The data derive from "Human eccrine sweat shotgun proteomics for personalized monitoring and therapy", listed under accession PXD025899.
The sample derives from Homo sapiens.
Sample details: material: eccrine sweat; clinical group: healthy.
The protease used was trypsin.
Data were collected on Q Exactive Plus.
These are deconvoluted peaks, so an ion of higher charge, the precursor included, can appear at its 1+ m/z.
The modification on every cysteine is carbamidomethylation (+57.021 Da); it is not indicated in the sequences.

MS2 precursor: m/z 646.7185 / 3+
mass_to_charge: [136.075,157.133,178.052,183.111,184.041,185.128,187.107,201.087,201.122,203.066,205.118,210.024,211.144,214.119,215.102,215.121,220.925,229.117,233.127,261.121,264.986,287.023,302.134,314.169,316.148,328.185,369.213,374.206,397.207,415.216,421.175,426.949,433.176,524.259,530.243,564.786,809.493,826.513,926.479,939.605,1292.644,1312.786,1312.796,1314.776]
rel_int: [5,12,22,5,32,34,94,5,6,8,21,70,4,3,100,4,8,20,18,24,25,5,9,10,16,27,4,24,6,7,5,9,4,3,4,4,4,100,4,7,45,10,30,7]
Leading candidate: IAEVGGVPYLLPLVNQKK, 90%
Formula: C91H152N22O24
Calculated mass: 1937.1350 Da
Precursor error: -0.7 ppm
Intensity explained: 26%
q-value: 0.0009
Observed mass: 1937.134 Da
Annotated peaks: y7 826.513 | b2 185.128 | y11 1312.796 | int PYL 374.206 | a2 157.133 | b3 314.169 | y8 939.605 | immonium Y 136.075 | y7-NH3 809.493 | int VGG 214.119